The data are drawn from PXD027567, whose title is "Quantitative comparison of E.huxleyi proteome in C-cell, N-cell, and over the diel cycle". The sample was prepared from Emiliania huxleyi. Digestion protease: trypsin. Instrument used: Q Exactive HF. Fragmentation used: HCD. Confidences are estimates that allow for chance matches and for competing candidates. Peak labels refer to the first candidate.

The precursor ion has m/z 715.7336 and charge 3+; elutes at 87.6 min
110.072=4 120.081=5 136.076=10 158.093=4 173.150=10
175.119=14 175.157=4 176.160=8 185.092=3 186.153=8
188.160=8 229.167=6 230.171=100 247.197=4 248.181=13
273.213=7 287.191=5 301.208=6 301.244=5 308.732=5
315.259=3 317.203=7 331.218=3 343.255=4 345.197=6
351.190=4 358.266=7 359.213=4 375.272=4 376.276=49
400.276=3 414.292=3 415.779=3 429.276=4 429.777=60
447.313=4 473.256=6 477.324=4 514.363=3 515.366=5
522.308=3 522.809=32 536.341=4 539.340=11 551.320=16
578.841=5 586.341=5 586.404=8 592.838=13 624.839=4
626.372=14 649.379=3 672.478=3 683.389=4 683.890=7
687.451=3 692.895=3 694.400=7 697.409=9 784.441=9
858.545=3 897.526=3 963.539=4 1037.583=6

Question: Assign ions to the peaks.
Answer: Y immonium = 136.076, intact tag = 230.171, b1 = 287.191, y1-18 = 358.266, y1 = 376.276, b4(2+) = 429.777, y2-17 = 522.308, b6(2+) = 522.809, y2 = 539.340, b7(2+) = 551.320, b8(2+) = 624.839, y3 = 626.372, parent-64(3+) = 694.400, y4 = 697.409, y5 = 784.441, b4 = 858.545, y6 = 897.526, y8-64 = 1037.583

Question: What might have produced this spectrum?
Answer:
* (tmt)-GK(tmt)VDADGM(ox)LSASYK(tmt) - 99%

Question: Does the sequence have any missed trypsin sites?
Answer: Yes; the enzyme missed 1, after K2.

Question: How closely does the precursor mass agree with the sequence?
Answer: Using the theoretical m/z of 715.7325, one obtains an error of +1.6 ppm.

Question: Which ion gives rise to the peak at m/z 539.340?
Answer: m/z 539.340 is labelled y2, which refers to the last 2 residues (YK), charge 1+.